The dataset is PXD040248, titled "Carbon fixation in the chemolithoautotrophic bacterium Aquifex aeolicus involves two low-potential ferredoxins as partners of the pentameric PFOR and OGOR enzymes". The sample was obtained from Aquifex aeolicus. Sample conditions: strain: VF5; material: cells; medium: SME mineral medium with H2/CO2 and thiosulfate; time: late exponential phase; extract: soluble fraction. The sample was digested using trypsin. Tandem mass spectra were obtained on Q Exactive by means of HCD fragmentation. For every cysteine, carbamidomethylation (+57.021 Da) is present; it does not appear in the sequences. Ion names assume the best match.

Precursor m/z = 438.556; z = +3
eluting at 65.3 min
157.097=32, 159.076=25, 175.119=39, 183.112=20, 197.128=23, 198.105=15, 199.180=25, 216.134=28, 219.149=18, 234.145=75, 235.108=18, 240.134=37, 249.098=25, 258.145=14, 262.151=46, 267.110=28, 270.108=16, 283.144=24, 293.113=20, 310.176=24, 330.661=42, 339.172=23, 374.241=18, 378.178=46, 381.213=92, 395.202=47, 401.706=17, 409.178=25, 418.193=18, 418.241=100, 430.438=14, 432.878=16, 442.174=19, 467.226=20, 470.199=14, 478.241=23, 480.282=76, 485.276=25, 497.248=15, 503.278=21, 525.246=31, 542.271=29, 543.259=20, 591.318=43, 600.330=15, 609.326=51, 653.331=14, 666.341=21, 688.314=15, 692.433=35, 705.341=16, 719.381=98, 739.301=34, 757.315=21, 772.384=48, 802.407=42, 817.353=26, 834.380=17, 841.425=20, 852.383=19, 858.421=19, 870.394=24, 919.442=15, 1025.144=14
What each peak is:
m/z 234.145: y2
m/z 381.213: y3
m/z 480.282: y4
m/z 609.326: y5
m/z 772.384: y6
m/z 919.442: y7
m/z 258.145: b2
m/z 395.202: b3
m/z 198.105: b3++
m/z 542.271: b4
m/z 705.341: b5
m/z 834.380: b6
m/z 467.226: b7++
m/z 216.134: y2-H2O
m/z 591.318: y5-H2O
m/z 240.134: b2-H2O
m/z 378.178: b3-NH3
m/z 525.246: b4-NH3
m/z 688.314: b5-NH3
m/z 817.353: b6-NH3
m/z 409.178: b6-NH3++
m/z 432.878: precursor-NH3+++
m/z 235.108: int(FS)
m/z 249.098: int(EH-H2O)
m/z 267.110: int(EH)
m/z 293.113: int(YE)
Candidate peptides:
  KEHFYEVFSK [99%]
Modified residues: none; Chemical formula: C63H88N14O17; Matched intensity: 46%; Bonds covered: 7 of 9; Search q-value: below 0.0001; Source protein: Imidazole glycerol phosphate synthase subunit HisF (hisF, O66567); Residues: 207-216; Taxon: Aquifex aeolicus